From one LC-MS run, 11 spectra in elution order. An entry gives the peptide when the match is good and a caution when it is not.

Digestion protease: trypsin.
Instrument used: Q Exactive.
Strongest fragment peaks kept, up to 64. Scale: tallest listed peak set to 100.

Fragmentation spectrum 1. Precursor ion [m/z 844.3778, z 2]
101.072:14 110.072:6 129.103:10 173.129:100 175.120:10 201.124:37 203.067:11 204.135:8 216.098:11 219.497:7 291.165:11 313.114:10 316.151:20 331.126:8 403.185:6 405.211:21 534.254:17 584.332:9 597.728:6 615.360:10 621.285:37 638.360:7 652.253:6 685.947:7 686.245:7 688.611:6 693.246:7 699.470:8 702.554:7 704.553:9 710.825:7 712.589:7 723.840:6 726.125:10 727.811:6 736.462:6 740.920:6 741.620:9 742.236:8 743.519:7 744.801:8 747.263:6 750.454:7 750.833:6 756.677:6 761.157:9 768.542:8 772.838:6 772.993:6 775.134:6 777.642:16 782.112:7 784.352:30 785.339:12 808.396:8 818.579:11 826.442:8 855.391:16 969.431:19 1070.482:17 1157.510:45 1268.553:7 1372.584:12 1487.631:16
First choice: TVDSQSTNAYSENSGK
Match confidence: high
Calculated monoisotopic mass: 1686.7333 Da
Observed mass: 1686.741 Da
Residues whose order the peaks leave open: T1-V2, G15-K16
Assigned peaks: 173.129 a2; 1157.510 y11; 621.285 y6; 201.124 b2; 784.352 y7; 405.211 y4; 316.151 b3; 969.431 y9; 534.254 y5; 1070.482 y10; 855.391 y8; 1487.631 y14; 101.072 immonium Q; 785.339 y15-NH3++; 203.067 internal DS; 291.165 y3; 216.098 internal SQ; 129.103 y1-H2O; 313.114 internal DSQ-H2O; 331.126 internal DSQ; 204.135 y2; 1268.553 y12-NH3; 403.185 b4

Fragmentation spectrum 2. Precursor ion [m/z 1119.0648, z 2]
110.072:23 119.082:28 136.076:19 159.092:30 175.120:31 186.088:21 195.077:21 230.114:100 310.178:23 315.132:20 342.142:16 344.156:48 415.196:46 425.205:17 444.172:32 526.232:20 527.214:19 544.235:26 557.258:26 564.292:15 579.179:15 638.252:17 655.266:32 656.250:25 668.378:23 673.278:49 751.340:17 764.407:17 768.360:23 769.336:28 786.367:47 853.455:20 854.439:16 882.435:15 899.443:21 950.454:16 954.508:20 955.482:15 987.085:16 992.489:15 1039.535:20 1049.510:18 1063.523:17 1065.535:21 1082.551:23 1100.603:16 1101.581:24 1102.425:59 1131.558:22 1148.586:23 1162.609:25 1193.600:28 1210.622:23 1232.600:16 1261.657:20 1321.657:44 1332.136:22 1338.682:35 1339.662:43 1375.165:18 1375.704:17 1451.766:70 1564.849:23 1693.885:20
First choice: TQNAEEIIQQQTGGAHAAVVTA
Match confidence: high
Calculated monoisotopic mass: 2236.1084 Da
Observed mass: 2236.115 Da
Residues whose order the peaks leave open: T1-Q2, G13-A15, H16-A22
Assigned peaks: 230.114 b2; 1451.766 y15; 673.278 b6; 344.156 b3; 786.367 b7; 415.196 b4; 1321.657 y14-NH3; 1338.682 y14; 444.172 internal NAEE; 655.266 b6-H2O; 1193.600 y13-NH3; 769.336 b7-NH3; 544.235 b5; 656.250 b6-NH3; 668.378 y7; 1210.622 y13; 110.072 immonium H; 768.360 b7-H2O; 1082.551 y12; 1564.849 y16; 186.088 internal NA; 899.443 b8; 1065.535 y12-NH3; 853.455 y10; 526.232 b5-H2O; 315.132 internal NAE; 1693.885 y17; 954.508 y11; 527.214 b5-NH3; 882.435 b8-NH3

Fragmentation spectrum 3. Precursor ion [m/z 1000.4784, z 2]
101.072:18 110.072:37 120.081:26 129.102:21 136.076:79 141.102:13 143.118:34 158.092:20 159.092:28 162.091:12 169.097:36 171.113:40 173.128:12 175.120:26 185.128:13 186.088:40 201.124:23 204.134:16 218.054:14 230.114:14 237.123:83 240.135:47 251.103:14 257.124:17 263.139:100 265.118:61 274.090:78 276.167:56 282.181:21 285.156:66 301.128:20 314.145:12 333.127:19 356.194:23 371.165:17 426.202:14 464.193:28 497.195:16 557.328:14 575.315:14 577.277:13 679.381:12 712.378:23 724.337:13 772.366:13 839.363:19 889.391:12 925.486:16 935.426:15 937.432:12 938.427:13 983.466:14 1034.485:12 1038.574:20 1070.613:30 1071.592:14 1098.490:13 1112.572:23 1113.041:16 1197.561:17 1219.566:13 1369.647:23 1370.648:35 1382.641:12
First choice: AVNAGQVDSGVIYHYYPF
Match confidence: low
Observed mass: 1998.942 Da
Assigned peaks: 263.139 y2; 136.076 immonium Y; 285.156 b3; 171.113 b2; 110.072 immonium H; 143.118 a2; 464.193 internal YHY; 120.081 immonium F; 356.194 b4; 101.072 immonium Q; 257.124 internal AGQ; 371.165 internal NAGQ; 426.202 y3; 577.277 internal IYHY; 889.391 y6

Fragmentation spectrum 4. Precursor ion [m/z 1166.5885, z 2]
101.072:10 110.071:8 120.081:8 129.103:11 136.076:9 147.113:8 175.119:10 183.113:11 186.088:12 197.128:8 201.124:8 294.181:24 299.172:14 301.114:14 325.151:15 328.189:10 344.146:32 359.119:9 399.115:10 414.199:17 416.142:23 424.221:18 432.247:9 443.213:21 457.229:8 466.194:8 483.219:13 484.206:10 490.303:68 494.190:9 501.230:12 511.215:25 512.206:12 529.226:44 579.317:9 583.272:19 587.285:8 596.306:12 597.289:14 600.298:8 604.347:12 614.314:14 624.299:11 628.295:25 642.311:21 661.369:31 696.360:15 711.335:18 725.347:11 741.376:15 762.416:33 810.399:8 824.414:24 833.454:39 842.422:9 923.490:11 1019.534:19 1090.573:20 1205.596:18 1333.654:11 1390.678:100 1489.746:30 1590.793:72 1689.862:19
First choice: IGQDDLVTVGQDAWATGNPVFK at M+1
Match confidence: high
Calculated monoisotopic mass: 2330.1543 Da
Observed mass: 2331.162 Da (M+1 peak)
Residues whose order the peaks leave open: I1-Q3, P19-V20
Assigned peaks: 1390.678 y13; 1590.793 y15; 490.303 y4; 529.226 b5; 833.454 y8; 762.416 y7; 344.146 internal DDL; 661.369 y6; 1489.746 y14; 511.215 b5-H2O; 824.414 b8-H2O; 294.181 y2; 416.142 internal GQDD; 443.213 internal DDLV; 642.311 b6; 1090.573 y10; 1019.534 y9; 1689.862 y16; 1205.596 y11; 414.199 b4; 741.376 b7; 614.314 a6; 299.172 b3; 301.114 internal GQD; 501.230 a5; 186.088 internal GQ; 604.347 y5; 183.113 internal VT-H2O; 1333.654 y12; 129.103 y1-H2O; 624.299 b6-H2O; 923.490 b9-H2O; 101.072 immonium Q; 328.189 internal DLV; 359.119 internal QDD; 842.422 b8; 201.124 internal VT; 147.113 y1; 197.128 internal PV; 120.081 immonium F

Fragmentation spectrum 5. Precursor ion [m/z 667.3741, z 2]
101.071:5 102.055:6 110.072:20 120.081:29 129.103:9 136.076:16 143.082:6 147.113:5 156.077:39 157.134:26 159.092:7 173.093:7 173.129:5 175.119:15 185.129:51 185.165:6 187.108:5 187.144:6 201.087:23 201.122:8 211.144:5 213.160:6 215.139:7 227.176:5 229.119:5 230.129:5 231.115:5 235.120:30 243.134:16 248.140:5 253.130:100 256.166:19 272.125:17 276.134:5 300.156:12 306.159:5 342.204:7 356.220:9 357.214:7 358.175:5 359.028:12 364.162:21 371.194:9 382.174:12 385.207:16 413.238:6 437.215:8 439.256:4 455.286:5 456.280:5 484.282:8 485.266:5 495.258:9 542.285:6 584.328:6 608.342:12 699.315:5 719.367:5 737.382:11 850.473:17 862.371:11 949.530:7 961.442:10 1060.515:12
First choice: LAAEVLEIIEPH
Match confidence: high
Calculated monoisotopic mass: 1332.7289 Da
Observed mass: 1332.734 Da
Residues whose order the peaks leave open: L1-A2
Assigned peaks: 253.130 y2; 185.129 b2; 156.077 y1; 235.120 y2-H2O; 157.134 a2; 201.087 internal AE; 364.162 y3-H2O; 110.072 immonium H; 256.166 b3; 850.473 y7; 272.125 internal AAE; 243.134 internal LE; 385.207 b4; 300.156 internal AEV; 382.174 y3; 608.342 y5; 737.382 y6; 356.220 internal LEI; 371.194 internal AAEV; 495.258 y4; 484.282 b5; 201.122 internal EV-CO; 949.530 y8; 215.139 internal LE-CO; 342.204 internal EVL; 173.093 internal AE-CO; 357.214 a4; 185.165 internal VL-CO; 143.082 internal AA; 413.238 internal AEVL; 102.055 immonium E; 213.160 internal VL; 456.280 a5; 719.367 y6-H2O; 229.119 internal EV; 455.286 internal VLEI; 227.176 internal II

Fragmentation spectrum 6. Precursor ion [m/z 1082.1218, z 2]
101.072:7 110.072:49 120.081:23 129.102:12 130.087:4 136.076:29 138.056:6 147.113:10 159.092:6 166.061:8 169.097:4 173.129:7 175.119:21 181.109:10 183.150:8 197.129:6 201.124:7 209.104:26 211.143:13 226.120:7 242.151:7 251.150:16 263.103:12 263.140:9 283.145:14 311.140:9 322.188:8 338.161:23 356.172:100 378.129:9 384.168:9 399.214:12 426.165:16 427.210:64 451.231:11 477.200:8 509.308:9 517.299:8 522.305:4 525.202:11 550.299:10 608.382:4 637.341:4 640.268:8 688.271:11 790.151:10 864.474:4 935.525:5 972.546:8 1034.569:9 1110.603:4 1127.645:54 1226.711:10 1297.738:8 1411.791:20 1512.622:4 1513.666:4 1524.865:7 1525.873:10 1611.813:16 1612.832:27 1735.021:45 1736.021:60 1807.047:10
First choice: AFHAPLINAVPGLELSVVASR at M+2
Match confidence: fairly high
Calculated monoisotopic mass: 2160.2055 Da
Observed mass: 2162.229 Da (M+2 peak)
Residues whose order the peaks leave open: A1-H3, P5-L6, P11-S20
Assigned peaks: 356.172 b3; 427.210 b4; 1736.021 y17 isotope; 1127.645 y11; 110.072 immonium H; 1735.021 y17; 209.104 internal HA; 120.081 immonium F; 338.161 b3-H2O; 175.119 y1; 1411.791 y14; 211.143 internal PL; 399.214 a4; 1226.711 y12; 1525.873 b15-H2O; 181.109 internal HA-CO; 1034.569 b10; 509.308 internal PLINA; 1297.738 y13; 183.150 internal PL-CO; 173.129 internal LS-CO; 201.124 internal LS; 1524.865 y15; 197.129 internal VP; 935.525 b9; 169.097 internal AP; 864.474 b8; 637.341 b6; 1110.603 y11-NH3; 608.382 internal PLINAV

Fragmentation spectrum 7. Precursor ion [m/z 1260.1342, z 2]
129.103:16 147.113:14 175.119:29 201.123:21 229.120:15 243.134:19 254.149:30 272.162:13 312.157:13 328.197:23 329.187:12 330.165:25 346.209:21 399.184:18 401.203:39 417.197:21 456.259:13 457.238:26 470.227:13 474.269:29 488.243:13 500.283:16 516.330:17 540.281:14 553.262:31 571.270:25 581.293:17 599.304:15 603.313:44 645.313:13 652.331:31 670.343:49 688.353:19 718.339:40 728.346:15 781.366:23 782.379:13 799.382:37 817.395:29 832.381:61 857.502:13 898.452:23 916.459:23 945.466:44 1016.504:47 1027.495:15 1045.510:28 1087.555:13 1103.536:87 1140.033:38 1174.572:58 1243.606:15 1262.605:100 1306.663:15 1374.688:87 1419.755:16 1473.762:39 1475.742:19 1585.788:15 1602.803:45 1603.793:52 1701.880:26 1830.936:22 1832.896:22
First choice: ASLESTVEVEVLSASALNDEQQAK at M+1
Match confidence: high
Calculated monoisotopic mass: 2517.2446 Da
Observed mass: 2518.254 Da (M+1 peak)
Residues whose order the peaks leave open: A1-L3, S5-V7, L12-S13, Q22-A23
Assigned peaks: 1103.536 y10; 1374.688 y13; 832.381 y7; 1174.572 y11; 670.343 b7-H2O; 1016.504 y9; 1602.803 y15; 945.466 y8; 603.313 y5; 718.339 y6; 1473.762 y14; 401.203 b4; 799.382 b8-H2O; 254.149 b3-H2O; 474.269 y4; 817.395 b8; 1045.510 b10; 1701.880 y16; 457.238 y4-NH3; 571.270 b6-H2O; 330.165 internal SLE; 916.459 b9; 898.452 b9-H2O; 328.197 y3-H2O; 201.123 y2-NH3; 346.209 y3; 417.197 internal SLES; 243.134 internal LE; 688.353 b7; 129.103 y1-H2O; 1243.606 y12-H2O; 229.120 internal VE; 1585.788 y15-NH3; 1027.495 b10-H2O; 147.113 y1; 272.162 b3; 456.259 y4-H2O; 312.157 internal SLE-H2O; 470.227 b5-H2O

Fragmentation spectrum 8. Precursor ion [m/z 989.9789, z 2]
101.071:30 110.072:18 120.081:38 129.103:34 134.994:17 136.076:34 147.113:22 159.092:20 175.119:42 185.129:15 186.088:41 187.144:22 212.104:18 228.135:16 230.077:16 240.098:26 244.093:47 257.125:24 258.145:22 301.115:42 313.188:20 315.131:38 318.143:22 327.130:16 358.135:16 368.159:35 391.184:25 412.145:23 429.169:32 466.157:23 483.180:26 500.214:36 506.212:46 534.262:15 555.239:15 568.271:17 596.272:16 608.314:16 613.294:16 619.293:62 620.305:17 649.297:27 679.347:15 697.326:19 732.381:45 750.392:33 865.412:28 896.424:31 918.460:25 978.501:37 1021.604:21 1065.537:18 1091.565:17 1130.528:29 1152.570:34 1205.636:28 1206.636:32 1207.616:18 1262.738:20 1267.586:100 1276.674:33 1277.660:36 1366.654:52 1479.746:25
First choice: ANDQALVN(+0.98)SFWLLDDEK
Match confidence: high
Calculated monoisotopic mass: 1977.9320 Da
Observed mass: 1977.943 Da
Residues whose order the peaks leave open: A1-N2, D15-E16
Assigned peaks: 1267.586 y10; 619.293 y5; 1366.654 y11; 244.093 internal DQ; 506.212 y4; 732.381 y6; 301.115 b3; 186.088 b2; 315.131 internal DQA; 120.081 immonium F; 500.214 b5; 1152.570 y9; 129.103 y1-H2O; 429.169 b4; 896.424 b9-H2O; 101.071 immonium Q; 483.180 b5-NH3; 918.460 y7; 1479.746 y12; 391.184 y3; 412.145 b4-NH3; 258.145 y2-H2O; 147.113 y1; 313.188 internal QAL; 159.092 immonium W; 1065.537 y8; 568.271 y9-NH3++; 596.272 b6-NH3; 230.077 internal ND; 358.135 internal NDQ; 613.294 b6; 185.129 internal AL

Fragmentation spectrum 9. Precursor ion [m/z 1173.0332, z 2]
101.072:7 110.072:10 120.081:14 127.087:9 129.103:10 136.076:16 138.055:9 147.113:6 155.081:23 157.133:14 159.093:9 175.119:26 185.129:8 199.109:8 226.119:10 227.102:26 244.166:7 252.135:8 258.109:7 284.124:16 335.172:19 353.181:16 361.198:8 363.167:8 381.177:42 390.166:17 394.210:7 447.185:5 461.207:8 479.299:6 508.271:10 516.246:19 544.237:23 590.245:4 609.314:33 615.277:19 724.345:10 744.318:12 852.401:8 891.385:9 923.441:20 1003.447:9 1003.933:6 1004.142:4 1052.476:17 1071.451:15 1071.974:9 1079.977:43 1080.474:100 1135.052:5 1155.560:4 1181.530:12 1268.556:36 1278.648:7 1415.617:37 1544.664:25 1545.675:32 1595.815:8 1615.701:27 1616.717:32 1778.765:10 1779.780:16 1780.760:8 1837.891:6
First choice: ALPGPEYAEFSEEAQDTFWR at M+2
Match confidence: high
Calculated monoisotopic mass: 2342.0491 Da
Observed mass: 2344.052 Da (M+2 peak)
Residues whose order the peaks leave open: A1-L2, P3-E6
Assigned peaks: 1080.474 y18++ isotope; 1079.977 y18++; 381.177 internal PGPE; 1415.617 y11; 1268.556 y10; 609.314 y4; 1545.675 y12 isotope; 1616.717 y13 isotope; 1615.701 y13; 175.119 y1; 1544.664 y12; 544.237 internal PGPEY; 923.441 y7; 615.277 internal PGPEYA; 390.166 internal PEY; 1052.476 y8; 1779.780 y14 isotope; 136.076 immonium Y; 284.124 internal GPE; 1071.451 y18-NH3++; 157.133 a2; 120.081 immonium F; 1181.530 y9; 508.271 y3; 1778.765 y14; 724.345 y5; 159.093 immonium W; 185.129 b2; 852.401 y6; 252.135 internal PGP; 361.198 y2; 101.072 immonium Q; 447.185 internal GPEY; 590.245 internal PEYAE

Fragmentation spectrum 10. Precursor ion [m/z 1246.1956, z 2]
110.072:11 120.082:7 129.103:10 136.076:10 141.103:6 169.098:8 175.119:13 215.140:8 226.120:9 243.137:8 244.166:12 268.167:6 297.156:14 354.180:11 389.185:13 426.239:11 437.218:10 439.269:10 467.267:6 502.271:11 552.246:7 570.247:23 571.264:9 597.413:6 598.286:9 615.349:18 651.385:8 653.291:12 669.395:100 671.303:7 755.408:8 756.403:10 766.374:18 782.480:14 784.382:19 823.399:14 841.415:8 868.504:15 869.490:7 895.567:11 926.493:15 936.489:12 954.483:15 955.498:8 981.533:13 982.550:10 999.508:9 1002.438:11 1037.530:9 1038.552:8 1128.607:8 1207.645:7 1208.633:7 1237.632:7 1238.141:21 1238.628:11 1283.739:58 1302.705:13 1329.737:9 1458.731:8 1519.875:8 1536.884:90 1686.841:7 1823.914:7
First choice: GLPAGAGTDTLPGVPYQLLPLNTPK at M+1
Match confidence: fairly high
Calculated monoisotopic mass: 2489.3530 Da
Observed mass: 2490.377 Da (M+1 peak)
Residues whose order the peaks leave open: G1-P3, A4-A6, G7-T10, P12-V14, P15-Q17, P20-T23, P24-K25
Assigned peaks: 669.395 y6; 1536.884 y14; 1283.739 y11; 615.349 internal PYQLL; 954.483 b11; 926.493 a11; 782.480 y7; 297.156 internal PAGA; 823.399 b10-H2O; 389.185 internal PYQ; 936.489 b11-H2O; 244.166 y2; 426.239 internal PLNT; 354.180 internal PAGAG; 502.271 internal PYQL; 895.567 y8; 439.269 a6; 136.076 immonium Y; 129.103 y1-H2O; 226.120 internal PAG; 215.140 internal TL; 169.098 internal PA; 841.415 b10; 651.385 y6-H2O; 1519.875 y14-NH3; 1207.645 b14; 467.267 b6; 141.103 internal PA-CO; 268.167 b3

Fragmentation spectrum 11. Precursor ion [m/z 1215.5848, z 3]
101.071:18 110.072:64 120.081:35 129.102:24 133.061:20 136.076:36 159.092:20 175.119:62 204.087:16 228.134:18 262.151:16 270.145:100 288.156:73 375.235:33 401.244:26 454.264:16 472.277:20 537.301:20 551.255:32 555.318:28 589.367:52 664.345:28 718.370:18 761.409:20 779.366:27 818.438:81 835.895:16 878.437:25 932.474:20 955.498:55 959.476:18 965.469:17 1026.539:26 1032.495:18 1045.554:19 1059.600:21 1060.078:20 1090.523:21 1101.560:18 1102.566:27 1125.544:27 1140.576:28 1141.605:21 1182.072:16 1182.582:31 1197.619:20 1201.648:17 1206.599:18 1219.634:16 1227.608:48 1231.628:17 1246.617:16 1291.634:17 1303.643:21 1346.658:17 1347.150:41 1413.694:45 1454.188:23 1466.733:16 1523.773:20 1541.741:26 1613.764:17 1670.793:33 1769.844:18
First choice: SSILATYSQSNQLADFFVEQWSNAHGGDTITVR at M+2
Match confidence: low
Alternatives: SSILATYSQSN(+0.98)QLADFFVEQWSNAHGGDTITVR at M+1 - very low; SSILATYSQSNQ(+0.98)LADFFVEQWSNAHGGDTITVR at M+1 - very low
Observed mass: 3643.733 Da (M+2 peak)
Assigned peaks for the first candidate: 270.145 b3-H2O; 818.438 y8; 288.156 b3; 110.072 immonium H; 175.119 y1; 955.498 y9; 589.367 y5; 1227.608 y12; 1413.694 y13; 1347.150 y24++ isotope; 136.076 immonium Y; 120.081 immonium F; 375.235 y3; 1670.793 y15; 1182.582 y21++ isotope; 1140.576 y11; 555.318 b6-H2O; 1125.544 y20++; 1026.539 y10; 401.244 b4; 1541.741 y14; 1454.188 y26++; 761.409 y7; 159.092 immonium W; 472.277 b5; 1769.844 y16; 718.370 b7-H2O; 1032.495 y18++; 101.071 immonium Q; 1346.658 y24++; 1182.072 y21++; 454.264 b5-H2O; 835.895 y15++